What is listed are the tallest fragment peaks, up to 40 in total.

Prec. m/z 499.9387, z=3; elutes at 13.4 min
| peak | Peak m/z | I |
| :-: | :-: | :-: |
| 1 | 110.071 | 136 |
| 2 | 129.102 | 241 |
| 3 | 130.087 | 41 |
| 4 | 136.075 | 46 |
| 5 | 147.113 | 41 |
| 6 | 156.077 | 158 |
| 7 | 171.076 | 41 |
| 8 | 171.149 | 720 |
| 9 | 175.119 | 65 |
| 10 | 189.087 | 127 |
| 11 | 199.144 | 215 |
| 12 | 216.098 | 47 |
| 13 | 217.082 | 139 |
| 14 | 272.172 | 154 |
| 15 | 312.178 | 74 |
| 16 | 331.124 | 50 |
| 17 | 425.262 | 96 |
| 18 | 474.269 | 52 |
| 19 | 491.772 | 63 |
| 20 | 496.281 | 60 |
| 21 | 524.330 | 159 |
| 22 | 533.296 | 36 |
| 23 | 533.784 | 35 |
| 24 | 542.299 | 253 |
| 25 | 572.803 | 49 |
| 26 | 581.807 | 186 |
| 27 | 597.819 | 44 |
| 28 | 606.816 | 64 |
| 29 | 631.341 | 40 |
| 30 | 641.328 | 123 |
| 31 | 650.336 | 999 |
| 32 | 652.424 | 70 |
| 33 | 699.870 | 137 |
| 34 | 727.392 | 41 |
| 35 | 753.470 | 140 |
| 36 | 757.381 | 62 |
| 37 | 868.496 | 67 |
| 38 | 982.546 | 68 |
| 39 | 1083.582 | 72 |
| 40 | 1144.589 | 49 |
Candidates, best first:
- VVSETNDTKVLRH - very strong
Molecular formula: C63H108N20O22
Bonds covered: 12 of 12
Protein match: Keratin, type I cytoskeletal 18 (KRT18, P05783)
Location: 418-430
Neutral mass: 1496.794 Da
Peak identities:
* 650.336 = y11++
* 171.149 = a2
* 542.299 = y9++
* 199.144 = b2
* 524.330 = y4
* 156.077 = y1
* 753.470 = y6
* 217.082 = internal SE
* 699.870 = y12++
* 110.071 = immonium H
* 189.087 = internal SE-CO
* 641.328 = y11-H2O++
* 425.262 = y3
* 312.178 = y2
* 1083.582 = y9
* 652.424 = y5
* 982.546 = y8
* 868.496 = y7
* 606.816 = y10++
* 491.772 = y8++
* 331.124 = internal TND
* 216.098 = internal TN
* 597.819 = y10-H2O++
* 533.296 = y9-H2O++
* 533.784 = y9-NH3++

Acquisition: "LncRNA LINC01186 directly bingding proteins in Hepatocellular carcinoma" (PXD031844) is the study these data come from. The material is from Homo sapiens. The study asks which proteins bind the long noncoding RNA LINC01186 (SALIS), which promotes hepatocellular carcinoma. In vitro-transcribed full-length LINC01186 RNA and a control EGFP RNA were used to pull down proteins from HepG2 cell lysate, and the bound proteins were identified by LC-MS/MS. Recorded for this sample: strain: HepG2; material: cell lysate; extract: RNA pulldown, in-gel tryptic digest. For digestion, trypsin was used. Instrument: Orbitrap Fusion (fragmentation by HCD).